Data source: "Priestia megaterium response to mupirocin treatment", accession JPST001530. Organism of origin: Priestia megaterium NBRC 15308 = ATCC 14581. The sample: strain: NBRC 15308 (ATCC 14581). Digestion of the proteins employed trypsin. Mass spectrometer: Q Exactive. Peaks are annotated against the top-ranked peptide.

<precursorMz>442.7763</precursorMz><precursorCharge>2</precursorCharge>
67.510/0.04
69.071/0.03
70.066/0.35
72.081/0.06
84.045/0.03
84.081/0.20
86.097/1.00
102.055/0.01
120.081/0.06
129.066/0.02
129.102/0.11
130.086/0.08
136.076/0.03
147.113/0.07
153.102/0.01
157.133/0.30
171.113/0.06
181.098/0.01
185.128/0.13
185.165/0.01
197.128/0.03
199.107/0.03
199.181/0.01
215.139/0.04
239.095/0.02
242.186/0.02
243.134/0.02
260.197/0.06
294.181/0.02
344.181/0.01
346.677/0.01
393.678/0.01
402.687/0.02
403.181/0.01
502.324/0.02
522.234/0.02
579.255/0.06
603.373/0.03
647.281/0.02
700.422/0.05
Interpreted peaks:
147.113  y1 +K
260.197  y2 +L
502.324  y4 +IE
603.373  y5 +T
700.422  y6 +P
185.128  b2 +IA
129.102  y1-H2O
130.086  y1-NH3
242.186  y2-H2O
157.133  a2
171.113  internal PT-CO
181.098  internal PT-H2O
197.128  internal TI-H2O
199.107  internal PT
215.139  internal TI
243.134  internal IE
344.181  internal TIE
70.066  Imm-P
84.045  Imm-E-H2O
84.081  Imm-K-NH3
86.097  Imm-L/I
102.055  Imm-E
Interpretation: IAPTIELK
Match probability: 99%
Mods: none
Formula: C41H73N9O12
Intensity explained: 85%
Bonds covered: 5 of 7
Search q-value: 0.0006
Species: Priestia megaterium
Order taken from the database: I1-A2, I5-E6